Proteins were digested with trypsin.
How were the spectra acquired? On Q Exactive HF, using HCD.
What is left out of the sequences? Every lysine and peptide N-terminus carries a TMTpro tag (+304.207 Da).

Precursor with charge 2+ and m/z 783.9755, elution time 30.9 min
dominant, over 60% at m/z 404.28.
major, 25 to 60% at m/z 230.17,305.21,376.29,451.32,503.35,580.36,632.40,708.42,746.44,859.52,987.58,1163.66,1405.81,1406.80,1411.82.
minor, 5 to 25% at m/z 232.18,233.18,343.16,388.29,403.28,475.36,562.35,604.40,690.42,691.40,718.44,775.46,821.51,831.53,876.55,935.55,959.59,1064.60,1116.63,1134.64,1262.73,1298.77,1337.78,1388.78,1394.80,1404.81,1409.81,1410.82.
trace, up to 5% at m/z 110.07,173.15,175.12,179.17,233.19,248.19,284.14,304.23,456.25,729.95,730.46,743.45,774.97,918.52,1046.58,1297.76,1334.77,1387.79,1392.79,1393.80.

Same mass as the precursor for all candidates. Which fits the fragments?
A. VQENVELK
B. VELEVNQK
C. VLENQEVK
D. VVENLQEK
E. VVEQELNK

Answer: D
The matched b and y ions number 4 for A, 5 for B, 4 for C, 14 for D and 8 for E.

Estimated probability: 0.99
What each peak is: 305.21 intact tag | 343.16 internal VEN | 376.29 a1+ | 404.28 b1+ | 451.32 y1+ | 456.25 internal VENL | 475.36 a2+ | 503.35 b2+ | 562.35 y2-H2O+ | 580.36 y2+ | 604.40 a3+ | 632.40 b3+ | 690.42 y3-H2O+ | 691.40 y3-NH3+ | 708.42 y3+ | 718.44 a4+ | 746.44 b4+ | 774.97 precursor-H2O++ | 775.46 precursor-NH3++ | 821.51 y4+ | 831.53 a5+ | 859.52 b5+ | 918.52 y5-NH3+ | 935.55 y5+ | 959.59 a6+ | 987.58 b6+ | 1046.58 y6-H2O+ | 1064.60 y6+ | 1116.63 b7+ | 1163.66 y7+